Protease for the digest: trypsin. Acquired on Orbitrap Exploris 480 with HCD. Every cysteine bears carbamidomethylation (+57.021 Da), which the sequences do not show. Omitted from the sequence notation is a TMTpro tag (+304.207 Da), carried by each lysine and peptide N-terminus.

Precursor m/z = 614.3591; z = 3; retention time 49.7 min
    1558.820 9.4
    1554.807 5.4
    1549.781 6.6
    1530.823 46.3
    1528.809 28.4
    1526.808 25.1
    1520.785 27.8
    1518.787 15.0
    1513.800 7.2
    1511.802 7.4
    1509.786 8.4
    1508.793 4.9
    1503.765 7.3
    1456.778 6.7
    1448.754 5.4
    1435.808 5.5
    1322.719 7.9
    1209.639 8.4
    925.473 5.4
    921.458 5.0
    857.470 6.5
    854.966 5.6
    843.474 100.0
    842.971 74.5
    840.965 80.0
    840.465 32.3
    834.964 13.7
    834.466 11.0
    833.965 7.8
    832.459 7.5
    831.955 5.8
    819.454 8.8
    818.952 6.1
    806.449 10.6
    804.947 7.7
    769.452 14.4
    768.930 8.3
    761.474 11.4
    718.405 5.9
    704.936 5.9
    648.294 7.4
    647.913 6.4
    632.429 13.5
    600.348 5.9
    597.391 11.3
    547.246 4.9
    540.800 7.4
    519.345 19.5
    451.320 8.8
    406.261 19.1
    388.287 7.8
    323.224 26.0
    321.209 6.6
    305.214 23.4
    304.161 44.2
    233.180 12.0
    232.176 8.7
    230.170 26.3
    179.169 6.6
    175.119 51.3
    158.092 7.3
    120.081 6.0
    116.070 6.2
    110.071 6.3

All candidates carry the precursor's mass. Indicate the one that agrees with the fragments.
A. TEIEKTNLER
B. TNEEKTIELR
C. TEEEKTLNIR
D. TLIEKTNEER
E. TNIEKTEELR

Best fit: D
Matched b and y ions: 7 for A, 5 for B, 5 for C, 17 for D and 5 for E.

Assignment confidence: 0.99
Ions assigned: 158.092 y1-NH3 | 175.119 y1 | 304.161 y2 | 305.214 tag ion | 406.261 b1 | 519.345 b2 | 540.800 y6++ | 547.246 y4 | 597.391 b5++ | 632.429 b3 | 647.913 b6++ | 648.294 y5 | 704.936 b7++ | 718.405 y9++ | 761.474 b4 | 769.452 b8++ | 1209.639 y7 | 1322.719 y8 | 1435.808 y9